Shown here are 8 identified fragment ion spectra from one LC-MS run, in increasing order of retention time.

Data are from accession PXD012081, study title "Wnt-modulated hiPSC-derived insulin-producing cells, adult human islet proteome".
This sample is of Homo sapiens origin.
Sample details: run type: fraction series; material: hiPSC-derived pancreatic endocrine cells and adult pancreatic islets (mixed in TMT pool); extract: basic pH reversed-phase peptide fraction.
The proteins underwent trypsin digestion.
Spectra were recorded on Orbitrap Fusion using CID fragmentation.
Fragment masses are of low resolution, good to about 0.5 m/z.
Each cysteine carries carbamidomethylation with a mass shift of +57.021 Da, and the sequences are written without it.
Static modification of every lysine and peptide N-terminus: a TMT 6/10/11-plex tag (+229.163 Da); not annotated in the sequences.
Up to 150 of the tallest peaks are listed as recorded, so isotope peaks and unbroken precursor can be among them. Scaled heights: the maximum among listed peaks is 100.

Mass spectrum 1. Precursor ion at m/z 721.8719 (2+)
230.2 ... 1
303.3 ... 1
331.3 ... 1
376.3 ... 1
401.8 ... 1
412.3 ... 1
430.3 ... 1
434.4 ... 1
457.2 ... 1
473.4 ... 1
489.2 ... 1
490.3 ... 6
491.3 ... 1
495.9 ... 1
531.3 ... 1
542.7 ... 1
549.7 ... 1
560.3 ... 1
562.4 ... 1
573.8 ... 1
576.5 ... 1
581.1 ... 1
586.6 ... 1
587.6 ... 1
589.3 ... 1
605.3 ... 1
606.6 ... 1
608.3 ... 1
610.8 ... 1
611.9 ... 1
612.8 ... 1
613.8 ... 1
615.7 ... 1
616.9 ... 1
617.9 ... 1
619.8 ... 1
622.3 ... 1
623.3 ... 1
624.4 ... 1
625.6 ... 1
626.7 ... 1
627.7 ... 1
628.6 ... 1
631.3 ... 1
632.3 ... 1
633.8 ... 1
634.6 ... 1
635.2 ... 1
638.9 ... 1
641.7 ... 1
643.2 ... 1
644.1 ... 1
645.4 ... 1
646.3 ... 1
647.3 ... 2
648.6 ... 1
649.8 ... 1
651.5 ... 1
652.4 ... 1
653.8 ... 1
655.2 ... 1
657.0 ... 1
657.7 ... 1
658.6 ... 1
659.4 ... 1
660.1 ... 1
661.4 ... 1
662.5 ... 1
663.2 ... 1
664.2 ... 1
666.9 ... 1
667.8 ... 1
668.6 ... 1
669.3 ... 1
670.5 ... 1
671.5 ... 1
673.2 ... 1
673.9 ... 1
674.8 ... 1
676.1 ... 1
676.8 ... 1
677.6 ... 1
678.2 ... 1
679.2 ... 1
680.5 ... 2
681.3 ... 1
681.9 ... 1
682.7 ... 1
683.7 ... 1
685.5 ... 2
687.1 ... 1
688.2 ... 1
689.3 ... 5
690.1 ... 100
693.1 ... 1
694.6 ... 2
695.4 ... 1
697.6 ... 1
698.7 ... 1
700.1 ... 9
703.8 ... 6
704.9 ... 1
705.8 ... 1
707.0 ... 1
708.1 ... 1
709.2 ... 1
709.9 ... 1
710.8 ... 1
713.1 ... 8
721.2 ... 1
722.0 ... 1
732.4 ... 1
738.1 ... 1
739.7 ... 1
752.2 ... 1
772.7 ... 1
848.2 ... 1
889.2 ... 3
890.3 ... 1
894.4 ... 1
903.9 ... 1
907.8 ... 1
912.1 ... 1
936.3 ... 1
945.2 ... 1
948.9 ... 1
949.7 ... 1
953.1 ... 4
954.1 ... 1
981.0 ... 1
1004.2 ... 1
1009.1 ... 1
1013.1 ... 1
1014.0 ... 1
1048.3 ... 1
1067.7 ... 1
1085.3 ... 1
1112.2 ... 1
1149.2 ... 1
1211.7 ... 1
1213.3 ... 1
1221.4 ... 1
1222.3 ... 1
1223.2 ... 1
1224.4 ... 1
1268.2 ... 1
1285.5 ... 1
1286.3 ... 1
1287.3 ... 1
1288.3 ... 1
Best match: TVTCM(+15.99)DNK
Estimated probability: 90%
Mods: oxidation on M5 | From protein: Sushi repeat-containing protein SRPX (SRPX, P78539)
Peak labels: y2 490.3, y2 iso1 491.3, parent-18^2+ 713.1, b6 953.1, b6 iso1 954.1

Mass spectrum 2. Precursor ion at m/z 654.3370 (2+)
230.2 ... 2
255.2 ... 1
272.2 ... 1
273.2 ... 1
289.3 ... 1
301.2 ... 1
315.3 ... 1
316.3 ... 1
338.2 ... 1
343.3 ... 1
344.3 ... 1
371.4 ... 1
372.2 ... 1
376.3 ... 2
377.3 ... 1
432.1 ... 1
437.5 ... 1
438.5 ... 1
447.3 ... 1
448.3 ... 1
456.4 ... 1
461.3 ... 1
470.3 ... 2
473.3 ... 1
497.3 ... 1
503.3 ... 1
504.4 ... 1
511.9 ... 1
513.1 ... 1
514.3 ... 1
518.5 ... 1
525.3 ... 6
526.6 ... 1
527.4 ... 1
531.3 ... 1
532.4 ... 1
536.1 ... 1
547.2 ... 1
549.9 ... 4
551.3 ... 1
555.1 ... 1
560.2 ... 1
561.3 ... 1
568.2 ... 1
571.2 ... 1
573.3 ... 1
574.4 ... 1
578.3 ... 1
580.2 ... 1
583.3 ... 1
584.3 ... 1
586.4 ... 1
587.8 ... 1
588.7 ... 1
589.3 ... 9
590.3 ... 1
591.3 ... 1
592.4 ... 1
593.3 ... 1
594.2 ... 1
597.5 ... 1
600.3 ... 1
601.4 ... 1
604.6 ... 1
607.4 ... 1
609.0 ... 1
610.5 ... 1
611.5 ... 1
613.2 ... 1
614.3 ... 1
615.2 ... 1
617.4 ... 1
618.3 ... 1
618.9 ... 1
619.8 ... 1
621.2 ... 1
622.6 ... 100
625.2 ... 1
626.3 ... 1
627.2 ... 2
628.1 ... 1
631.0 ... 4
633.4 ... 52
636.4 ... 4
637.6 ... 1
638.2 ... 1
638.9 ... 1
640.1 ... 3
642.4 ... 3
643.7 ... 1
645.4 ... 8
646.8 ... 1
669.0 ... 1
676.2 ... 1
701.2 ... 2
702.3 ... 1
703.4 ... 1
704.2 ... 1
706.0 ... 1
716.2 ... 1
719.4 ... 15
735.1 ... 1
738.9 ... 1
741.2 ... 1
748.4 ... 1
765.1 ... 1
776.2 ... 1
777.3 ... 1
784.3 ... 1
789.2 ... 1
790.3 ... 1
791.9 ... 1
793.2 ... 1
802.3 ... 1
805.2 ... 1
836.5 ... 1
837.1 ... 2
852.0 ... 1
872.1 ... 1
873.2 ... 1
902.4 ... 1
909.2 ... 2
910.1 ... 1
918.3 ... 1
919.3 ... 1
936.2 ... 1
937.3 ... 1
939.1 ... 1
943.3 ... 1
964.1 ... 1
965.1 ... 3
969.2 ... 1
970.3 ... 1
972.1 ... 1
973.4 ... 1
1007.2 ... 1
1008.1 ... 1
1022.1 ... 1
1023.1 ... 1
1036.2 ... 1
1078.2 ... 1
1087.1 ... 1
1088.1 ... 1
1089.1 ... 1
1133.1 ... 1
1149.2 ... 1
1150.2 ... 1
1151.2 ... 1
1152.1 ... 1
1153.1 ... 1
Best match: AAMTDAM(+15.99)VPR
Estimated probability: 90%
Mods: oxidation on M7 | From protein: Ankycorbin (RAI14, Q9P0K7)
Peak labels: y5 589.3, y5 iso1 590.3, parent-18^2+ 645.4, b5 719.4

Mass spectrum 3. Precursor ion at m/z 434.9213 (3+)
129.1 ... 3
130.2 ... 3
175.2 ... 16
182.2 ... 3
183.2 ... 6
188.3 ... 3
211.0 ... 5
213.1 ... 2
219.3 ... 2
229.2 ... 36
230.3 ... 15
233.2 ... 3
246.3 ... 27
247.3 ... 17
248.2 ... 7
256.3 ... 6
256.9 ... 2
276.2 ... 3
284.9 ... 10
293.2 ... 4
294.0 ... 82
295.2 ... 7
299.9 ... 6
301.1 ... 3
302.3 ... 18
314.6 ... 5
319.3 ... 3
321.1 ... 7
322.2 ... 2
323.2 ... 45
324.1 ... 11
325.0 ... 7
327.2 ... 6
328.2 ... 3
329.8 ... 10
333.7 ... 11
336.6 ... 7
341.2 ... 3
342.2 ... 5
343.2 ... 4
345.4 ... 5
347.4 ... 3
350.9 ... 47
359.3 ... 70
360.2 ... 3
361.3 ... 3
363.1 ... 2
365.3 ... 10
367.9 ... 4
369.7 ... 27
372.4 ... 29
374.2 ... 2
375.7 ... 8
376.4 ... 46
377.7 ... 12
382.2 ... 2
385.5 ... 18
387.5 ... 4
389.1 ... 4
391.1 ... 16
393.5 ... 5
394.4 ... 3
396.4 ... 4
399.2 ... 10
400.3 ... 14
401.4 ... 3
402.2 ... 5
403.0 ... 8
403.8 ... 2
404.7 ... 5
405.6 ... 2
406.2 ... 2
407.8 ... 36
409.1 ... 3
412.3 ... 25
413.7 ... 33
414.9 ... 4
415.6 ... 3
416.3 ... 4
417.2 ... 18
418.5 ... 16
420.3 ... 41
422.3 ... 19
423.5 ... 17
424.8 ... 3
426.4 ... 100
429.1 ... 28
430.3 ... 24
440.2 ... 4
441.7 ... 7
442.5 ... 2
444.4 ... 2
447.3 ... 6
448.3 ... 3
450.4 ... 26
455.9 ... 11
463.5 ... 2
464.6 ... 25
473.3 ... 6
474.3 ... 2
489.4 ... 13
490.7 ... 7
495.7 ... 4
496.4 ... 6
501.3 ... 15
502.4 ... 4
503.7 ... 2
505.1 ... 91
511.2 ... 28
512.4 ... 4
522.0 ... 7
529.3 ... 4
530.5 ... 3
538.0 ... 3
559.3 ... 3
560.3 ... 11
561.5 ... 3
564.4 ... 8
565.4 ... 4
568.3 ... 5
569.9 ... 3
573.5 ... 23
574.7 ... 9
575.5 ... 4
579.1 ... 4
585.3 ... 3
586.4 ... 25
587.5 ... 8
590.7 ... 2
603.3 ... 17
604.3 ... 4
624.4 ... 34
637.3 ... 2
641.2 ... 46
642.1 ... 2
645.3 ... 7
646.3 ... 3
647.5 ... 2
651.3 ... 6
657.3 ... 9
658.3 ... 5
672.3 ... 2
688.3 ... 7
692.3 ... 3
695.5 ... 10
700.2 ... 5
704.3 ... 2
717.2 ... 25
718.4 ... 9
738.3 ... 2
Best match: EPM(+15.99)NPIK
Estimated probability: 98%
Mods: oxidation on M3 | From protein: Inorganic pyrophosphatase 2, mitochondrial (PPA2, Q9H2U2)
Peak labels: y3^2+ 294.0, y4^2+ 350.9, b1 or b4^2+ 359.3, y1 376.4, b5^2+ 407.8, parent-18^3+ 429.1, y2 489.4, y3 586.4, y3 iso1 587.5, b3 603.3, b3 iso1 604.3

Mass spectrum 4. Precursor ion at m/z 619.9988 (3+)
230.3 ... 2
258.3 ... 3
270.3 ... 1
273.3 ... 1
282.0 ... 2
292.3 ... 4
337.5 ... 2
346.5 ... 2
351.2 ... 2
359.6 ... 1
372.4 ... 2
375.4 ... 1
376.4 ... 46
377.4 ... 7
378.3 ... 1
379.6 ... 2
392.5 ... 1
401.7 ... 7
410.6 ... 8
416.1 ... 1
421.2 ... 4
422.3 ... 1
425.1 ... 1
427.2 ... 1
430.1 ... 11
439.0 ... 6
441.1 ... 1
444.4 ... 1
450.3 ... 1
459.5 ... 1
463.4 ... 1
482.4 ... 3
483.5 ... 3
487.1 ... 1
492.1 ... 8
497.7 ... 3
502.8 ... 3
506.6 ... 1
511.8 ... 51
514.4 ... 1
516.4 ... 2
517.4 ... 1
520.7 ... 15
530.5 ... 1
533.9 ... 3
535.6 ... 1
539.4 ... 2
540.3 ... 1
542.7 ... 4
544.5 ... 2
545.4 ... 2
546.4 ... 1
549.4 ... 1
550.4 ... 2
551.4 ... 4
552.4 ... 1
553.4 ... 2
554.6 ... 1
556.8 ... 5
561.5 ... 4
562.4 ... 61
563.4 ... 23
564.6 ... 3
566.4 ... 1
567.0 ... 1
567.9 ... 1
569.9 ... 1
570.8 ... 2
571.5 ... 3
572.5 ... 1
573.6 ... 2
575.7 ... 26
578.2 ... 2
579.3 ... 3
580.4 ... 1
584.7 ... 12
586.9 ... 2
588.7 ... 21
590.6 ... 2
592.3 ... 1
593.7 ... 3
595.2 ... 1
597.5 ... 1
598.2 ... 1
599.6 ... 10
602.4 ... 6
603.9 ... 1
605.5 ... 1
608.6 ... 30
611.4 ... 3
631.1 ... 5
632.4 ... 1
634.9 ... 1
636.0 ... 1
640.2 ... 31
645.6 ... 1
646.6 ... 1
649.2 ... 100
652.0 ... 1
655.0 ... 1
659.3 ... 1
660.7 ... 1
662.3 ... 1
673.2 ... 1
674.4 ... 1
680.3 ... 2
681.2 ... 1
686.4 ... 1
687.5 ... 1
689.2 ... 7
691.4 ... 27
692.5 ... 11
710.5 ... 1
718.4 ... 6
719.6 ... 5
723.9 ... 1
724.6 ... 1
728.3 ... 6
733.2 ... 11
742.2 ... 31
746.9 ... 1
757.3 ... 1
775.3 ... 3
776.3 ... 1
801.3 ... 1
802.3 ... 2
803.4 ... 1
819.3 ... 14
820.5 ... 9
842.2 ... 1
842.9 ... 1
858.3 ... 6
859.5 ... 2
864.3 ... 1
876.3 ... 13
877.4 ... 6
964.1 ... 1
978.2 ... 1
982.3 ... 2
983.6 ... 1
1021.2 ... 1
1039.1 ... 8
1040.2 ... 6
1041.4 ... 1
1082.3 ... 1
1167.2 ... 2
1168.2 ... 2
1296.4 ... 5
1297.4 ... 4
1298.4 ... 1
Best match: AASGTTGTYQEWK
Estimated probability: 99%
Mods: only the fixed ones | From protein: Apolipoprotein B-100 (APOB, P04114)
Peak labels: y1 376.4, y1 iso1 377.4, y4^2+ 410.6, b8-18^2+ or b8-17^2+ 430.1, y5^2+ 492.1, b9^2+ 520.7, y2 562.4, y2 iso1 563.4, y7^2+ 570.8, b10-18^2+ or b10-17^2+ 575.7, b10^2+ 584.7, b11-18^2+ 640.2, b11^2+ 649.2, y3 691.4, y3 iso1 692.5, b6 718.4, b12-18^2+ or b12-17^2+ 733.2, b12^2+ 742.2, b7 775.3, b7 iso1 776.3, y4-17 802.3, y4-17 iso1 803.4, y4 819.3, b8 876.3, b8 iso1 877.4, b11 1296.4, b11 iso1 1297.4

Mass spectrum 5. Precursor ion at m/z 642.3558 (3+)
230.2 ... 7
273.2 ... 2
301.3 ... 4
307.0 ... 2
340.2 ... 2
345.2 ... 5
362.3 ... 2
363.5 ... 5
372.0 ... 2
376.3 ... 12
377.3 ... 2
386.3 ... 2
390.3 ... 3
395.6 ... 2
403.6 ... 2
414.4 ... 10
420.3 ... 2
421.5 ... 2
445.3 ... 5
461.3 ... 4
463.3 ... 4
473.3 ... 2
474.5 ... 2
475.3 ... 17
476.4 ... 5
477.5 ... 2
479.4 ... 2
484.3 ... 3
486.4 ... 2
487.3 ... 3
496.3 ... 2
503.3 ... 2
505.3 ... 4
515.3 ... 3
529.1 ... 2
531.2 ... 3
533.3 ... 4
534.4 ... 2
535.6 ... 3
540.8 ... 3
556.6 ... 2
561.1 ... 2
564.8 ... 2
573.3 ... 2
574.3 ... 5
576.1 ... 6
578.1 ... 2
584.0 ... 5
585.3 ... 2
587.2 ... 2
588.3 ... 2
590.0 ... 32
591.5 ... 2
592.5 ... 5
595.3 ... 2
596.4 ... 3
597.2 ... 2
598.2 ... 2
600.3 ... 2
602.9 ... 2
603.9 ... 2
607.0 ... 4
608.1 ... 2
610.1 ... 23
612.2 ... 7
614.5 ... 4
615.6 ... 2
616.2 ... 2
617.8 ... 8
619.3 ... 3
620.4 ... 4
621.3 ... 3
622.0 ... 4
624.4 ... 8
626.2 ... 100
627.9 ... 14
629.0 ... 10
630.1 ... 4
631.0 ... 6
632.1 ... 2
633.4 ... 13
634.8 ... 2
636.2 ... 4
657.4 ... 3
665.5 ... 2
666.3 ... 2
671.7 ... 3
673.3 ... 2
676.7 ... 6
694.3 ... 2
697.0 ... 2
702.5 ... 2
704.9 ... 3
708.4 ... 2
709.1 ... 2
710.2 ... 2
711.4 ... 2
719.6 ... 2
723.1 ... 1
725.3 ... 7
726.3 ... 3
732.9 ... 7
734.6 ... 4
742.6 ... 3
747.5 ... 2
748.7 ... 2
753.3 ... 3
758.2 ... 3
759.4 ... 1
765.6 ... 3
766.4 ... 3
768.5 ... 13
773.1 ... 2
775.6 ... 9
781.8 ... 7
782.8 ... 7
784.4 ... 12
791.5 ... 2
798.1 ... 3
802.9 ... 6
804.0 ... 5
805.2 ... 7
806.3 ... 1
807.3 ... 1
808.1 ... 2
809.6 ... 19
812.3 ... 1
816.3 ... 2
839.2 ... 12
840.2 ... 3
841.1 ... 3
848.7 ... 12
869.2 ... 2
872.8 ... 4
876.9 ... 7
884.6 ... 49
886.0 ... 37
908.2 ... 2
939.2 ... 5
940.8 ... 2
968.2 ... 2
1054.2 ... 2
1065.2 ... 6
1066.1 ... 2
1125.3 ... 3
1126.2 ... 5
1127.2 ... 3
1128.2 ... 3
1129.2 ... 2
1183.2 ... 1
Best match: CALCAYTNPIRK
Estimated probability: 90%
Mods: only the fixed ones | From protein: Zinc finger protein 462 (ZNF462, Q96JM2)
Peak labels: y1 376.3, y1 iso1 377.3, b1 390.3, b2 461.3, b3 574.3, y4 742.6, y11^2+ 768.5, b11^2+ 775.6

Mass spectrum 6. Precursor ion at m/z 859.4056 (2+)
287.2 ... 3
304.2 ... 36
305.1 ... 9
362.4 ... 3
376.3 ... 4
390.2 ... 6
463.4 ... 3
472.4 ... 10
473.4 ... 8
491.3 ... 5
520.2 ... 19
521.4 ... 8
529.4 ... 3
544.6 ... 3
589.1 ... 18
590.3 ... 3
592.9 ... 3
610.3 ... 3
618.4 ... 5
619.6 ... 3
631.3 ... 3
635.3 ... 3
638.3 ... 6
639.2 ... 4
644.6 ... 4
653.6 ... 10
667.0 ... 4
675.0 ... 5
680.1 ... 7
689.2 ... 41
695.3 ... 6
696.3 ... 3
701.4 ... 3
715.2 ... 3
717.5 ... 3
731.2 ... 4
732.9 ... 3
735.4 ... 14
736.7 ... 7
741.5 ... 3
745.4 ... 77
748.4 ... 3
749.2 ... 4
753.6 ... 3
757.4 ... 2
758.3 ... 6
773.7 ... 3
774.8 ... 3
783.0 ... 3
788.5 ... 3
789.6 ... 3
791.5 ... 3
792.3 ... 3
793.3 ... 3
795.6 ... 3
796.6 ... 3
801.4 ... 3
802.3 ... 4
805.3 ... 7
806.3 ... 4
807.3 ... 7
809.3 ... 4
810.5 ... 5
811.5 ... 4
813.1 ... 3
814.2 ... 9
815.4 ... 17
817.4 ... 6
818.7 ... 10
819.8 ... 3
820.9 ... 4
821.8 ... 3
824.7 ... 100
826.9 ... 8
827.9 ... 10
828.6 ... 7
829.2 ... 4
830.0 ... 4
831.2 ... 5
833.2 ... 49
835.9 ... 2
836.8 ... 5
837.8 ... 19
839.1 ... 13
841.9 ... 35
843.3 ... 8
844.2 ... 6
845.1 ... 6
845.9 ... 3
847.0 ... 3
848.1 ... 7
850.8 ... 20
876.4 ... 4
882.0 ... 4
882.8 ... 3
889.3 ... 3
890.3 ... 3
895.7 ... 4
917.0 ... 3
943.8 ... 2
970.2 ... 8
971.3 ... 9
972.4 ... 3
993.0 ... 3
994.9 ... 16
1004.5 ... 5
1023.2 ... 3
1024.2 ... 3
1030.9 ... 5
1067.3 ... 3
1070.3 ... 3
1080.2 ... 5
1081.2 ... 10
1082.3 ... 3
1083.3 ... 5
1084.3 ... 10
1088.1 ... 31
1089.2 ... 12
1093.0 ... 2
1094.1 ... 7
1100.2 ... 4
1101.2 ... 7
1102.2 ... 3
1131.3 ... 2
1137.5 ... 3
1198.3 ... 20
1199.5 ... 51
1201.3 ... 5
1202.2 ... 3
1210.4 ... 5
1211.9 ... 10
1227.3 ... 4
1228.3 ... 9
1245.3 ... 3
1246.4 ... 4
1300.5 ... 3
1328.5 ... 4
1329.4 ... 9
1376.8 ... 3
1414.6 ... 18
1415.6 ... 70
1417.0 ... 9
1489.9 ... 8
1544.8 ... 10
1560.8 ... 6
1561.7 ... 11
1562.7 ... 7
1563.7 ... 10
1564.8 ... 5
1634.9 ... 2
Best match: CTFGFQLDTDER
Estimated probability: 99%
Mods: only the fixed ones | From protein: Low-density lipoprotein receptor-related protein 2 (LRP2, P98164)
Peak labels: y2 304.2, b1 390.2, b2 491.3, y4 520.2, y4 iso1 521.4, a3 610.3, y5 635.3, b3 638.3, b4 695.3, b4 iso1 696.3, y6-17 731.2, y6 748.4, a5 814.2, y7 876.4, b8 1198.3, y11 1328.5, b10 1414.6

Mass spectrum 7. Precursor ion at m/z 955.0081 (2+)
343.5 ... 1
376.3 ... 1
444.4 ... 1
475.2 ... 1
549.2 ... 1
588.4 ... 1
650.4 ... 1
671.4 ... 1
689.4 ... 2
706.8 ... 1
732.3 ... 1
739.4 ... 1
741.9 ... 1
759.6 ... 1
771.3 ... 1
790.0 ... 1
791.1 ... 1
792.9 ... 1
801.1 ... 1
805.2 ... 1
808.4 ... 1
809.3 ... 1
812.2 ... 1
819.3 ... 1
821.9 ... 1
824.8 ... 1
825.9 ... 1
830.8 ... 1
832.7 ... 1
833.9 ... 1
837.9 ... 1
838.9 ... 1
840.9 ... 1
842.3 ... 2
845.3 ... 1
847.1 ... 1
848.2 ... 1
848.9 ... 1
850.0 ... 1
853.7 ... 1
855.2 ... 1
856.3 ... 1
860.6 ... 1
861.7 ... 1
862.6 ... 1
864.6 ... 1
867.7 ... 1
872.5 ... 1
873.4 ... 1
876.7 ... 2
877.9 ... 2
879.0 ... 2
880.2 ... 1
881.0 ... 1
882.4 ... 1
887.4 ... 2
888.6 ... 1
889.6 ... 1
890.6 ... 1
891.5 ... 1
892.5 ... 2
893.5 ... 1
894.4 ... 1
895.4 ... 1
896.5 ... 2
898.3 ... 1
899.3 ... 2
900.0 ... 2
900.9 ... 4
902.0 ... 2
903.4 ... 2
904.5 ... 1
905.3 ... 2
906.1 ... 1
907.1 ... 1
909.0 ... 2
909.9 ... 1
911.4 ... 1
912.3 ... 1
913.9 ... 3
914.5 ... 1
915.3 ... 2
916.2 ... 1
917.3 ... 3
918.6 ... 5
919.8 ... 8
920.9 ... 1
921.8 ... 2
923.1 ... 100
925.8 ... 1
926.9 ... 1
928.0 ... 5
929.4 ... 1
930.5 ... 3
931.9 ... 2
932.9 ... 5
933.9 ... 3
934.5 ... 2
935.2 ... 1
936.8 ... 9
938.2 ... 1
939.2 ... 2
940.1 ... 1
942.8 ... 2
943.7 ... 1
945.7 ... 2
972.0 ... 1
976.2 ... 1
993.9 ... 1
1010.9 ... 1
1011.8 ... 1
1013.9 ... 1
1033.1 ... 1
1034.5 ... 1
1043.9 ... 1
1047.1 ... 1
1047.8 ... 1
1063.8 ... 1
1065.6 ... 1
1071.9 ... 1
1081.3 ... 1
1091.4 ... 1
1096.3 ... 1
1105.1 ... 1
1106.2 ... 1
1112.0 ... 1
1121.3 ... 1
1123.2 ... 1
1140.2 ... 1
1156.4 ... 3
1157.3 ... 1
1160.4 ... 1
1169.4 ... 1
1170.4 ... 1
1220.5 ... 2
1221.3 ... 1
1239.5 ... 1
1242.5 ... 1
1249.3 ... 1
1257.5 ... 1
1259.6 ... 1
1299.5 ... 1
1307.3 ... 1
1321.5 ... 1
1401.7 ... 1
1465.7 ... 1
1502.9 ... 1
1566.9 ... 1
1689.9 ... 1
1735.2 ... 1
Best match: LTGSTPM(+15.99)QVVTCLTR
Estimated probability: 90%
Mods: oxidation on M7 | From protein: Nischarin (NISCH, Q9Y2I1)
Peak labels: b5 689.4

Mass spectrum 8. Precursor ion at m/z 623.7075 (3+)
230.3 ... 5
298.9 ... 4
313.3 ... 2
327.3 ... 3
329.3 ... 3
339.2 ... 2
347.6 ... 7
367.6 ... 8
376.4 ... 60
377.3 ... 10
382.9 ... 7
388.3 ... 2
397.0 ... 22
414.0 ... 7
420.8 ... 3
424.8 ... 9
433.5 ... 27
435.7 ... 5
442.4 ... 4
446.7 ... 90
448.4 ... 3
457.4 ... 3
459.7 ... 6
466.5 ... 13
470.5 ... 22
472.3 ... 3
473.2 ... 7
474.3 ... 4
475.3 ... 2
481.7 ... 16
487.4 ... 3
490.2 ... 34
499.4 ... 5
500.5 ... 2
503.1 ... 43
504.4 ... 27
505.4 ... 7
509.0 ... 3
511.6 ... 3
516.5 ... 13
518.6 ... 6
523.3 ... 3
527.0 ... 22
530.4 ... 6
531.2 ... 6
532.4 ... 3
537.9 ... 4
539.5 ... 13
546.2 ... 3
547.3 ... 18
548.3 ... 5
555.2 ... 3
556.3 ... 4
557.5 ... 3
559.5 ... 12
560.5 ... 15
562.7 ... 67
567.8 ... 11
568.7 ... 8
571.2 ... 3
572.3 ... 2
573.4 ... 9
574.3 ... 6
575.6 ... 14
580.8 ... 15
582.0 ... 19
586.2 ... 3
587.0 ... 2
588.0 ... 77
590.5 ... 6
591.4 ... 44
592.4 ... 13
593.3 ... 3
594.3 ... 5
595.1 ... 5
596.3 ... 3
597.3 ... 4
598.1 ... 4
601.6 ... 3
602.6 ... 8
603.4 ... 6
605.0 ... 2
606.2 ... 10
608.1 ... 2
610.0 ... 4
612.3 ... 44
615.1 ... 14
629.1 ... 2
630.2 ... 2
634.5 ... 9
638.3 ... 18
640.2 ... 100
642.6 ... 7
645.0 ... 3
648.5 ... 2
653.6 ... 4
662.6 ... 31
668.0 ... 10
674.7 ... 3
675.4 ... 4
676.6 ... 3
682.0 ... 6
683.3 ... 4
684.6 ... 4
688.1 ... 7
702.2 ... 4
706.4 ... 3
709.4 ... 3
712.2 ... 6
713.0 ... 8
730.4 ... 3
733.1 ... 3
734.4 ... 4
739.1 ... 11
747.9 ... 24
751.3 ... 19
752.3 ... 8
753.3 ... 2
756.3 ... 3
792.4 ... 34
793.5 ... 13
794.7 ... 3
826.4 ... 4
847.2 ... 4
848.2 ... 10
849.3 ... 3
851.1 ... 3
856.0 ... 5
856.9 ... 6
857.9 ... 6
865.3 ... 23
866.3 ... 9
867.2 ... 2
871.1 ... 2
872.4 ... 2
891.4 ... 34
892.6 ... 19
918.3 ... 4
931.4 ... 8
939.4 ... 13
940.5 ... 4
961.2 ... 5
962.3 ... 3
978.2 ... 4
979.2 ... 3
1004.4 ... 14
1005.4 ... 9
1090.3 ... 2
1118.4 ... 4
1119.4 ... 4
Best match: VIGPPVVLNCSQK
Estimated probability: 99%
Mods: only the fixed ones | From protein: Protein ECT2 (ECT2, Q9H8V3)
Peak labels: y1 or y4^2+ 376.4, b6^2+ 397.0, b7^2+ 446.7, y6^2+ 490.2, b8^2+ 503.1, y2 504.4, y2 iso1 505.4, y7^2+ 539.5, y3 591.4, y3 iso1 592.4, b4 596.3, b10^2+ 640.2, b12^2+ 747.9, y4 751.3, y4 iso1 752.3, b6 792.4, b6 iso1 793.5, y5-17 848.2, y5-17 iso1 849.3, y5 865.3, y5 iso1 866.3, b7 891.4, b8 1004.4, b8 iso1 1005.4